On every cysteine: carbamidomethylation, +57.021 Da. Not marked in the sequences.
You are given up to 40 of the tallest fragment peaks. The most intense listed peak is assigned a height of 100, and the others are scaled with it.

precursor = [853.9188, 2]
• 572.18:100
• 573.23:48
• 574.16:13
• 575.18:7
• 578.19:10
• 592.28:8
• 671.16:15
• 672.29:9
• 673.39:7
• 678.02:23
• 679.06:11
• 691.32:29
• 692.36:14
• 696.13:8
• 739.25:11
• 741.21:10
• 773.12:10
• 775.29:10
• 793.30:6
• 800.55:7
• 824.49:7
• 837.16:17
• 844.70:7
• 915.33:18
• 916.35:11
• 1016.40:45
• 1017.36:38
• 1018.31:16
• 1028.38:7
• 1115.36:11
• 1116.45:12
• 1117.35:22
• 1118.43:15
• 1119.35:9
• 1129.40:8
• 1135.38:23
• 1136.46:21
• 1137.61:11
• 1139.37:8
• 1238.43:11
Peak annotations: [(572.18, "y5"), (671.16, "y6"), (915.33, "y8"), (1028.38, "y9"), (1115.36, "y10"), (1135.38, "b10"), (1117.35, "b10-H2O"), (844.70, "p-H2O^2"), (573.23, "y5 M+1"), (916.35, "y8 M+1"), (1118.43, "b10-H2O M+1")]
Candidates, best first:
1. TEFDVSIDEVPSNVR: high, 99%
Modifications: none | Theoretical neutral mass: 1705.8159 Da | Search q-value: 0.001

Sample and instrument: Enzyme used for proteolysis: trypsin. Fragmentation mode: CID. Low-resolution MS/MS; allow 0.5 m/z on fragment masses.